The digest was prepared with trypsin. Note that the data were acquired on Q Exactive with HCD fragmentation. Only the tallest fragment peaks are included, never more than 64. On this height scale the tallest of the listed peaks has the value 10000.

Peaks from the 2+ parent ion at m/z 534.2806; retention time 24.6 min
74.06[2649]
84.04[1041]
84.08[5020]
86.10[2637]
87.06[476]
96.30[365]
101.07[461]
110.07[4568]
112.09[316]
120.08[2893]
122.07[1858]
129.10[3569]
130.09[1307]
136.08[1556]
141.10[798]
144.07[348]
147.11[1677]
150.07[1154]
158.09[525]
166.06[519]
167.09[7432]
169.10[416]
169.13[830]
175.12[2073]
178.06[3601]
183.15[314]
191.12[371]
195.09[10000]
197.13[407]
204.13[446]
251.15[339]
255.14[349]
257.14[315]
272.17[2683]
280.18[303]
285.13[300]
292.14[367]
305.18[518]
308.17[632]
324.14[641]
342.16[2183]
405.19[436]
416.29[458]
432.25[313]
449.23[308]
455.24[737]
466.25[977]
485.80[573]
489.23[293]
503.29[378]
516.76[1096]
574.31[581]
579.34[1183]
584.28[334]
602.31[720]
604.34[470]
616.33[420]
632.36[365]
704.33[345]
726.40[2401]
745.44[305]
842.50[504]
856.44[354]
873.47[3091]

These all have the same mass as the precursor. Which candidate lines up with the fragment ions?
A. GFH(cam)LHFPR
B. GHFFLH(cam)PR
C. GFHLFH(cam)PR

B; GHFFLH(cam)PR.

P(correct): 90%
Peak identities: imm(L/I) 86.10, imm(H) 110.07, imm(R-NH3) 112.09, imm(F) 120.08, y1-NH3 158.09, a2 167.09, y1 175.12, b2 195.09, y2-NH3 255.14, internal HF-CO 257.14, y2 272.17, internal LH(cam)-CO 280.18, internal HF 285.13, internal H(cam)P 292.14, internal LH(cam) 308.17, b3-H2O 324.14, b3 342.16, y3-NH3 449.23, internal FLH(cam) 455.24, y3 466.25, b4 489.23, a5 574.31, y4 579.34, b5 602.31, y5 726.40, y6-NH3 856.44, y6 873.47